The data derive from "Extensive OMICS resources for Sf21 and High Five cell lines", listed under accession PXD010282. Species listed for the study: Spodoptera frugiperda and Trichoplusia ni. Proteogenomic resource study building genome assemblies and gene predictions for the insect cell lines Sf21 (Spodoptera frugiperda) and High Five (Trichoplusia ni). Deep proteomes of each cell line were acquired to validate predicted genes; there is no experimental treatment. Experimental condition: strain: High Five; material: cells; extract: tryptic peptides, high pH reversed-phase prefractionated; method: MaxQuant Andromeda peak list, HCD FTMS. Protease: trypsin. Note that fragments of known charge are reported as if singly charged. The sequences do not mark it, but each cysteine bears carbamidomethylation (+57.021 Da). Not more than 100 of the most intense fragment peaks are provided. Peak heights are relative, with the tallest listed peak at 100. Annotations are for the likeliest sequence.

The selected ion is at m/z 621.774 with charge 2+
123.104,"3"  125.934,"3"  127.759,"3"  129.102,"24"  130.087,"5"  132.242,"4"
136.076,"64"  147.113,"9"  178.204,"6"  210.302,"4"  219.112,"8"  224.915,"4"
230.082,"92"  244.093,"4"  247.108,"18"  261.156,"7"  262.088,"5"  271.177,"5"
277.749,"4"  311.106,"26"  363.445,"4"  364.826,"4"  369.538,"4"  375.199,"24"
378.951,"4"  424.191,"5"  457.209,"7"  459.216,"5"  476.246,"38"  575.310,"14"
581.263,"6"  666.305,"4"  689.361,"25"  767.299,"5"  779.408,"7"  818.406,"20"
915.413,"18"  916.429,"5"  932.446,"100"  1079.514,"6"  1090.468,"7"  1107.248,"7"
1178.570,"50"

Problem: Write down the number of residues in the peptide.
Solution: Its length is 10 residues.

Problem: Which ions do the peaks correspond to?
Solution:
| m/z | ion |
|---|---|
| 147.113 | y1 +K |
| 261.156 | y2 +N |
| 375.199 | y3 +N |
| 476.246 | y4 +T |
| 575.310 | y5 +V |
| 689.361 | y6 +N |
| 818.406 | y7 +E |
| 932.446 | y8 +N |
| 311.106 | b2 +YM(+15.99) |
| 767.299 | b6 |
| 129.102 | y1-H2O |
| 130.087 | y1-NH3 |
| 459.216 | y4-NH3 |
| 915.413 | y8-NH3 |
| 247.108 | b2-CH4SO |
| 244.093 | int. NE |
| 262.088 | int. M(+15.99)N |
| 136.076 | imm(Y) |

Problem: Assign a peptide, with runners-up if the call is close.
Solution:
* YM(+15.99)NENVTNNK [secure]

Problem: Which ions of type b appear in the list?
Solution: b2 and b6.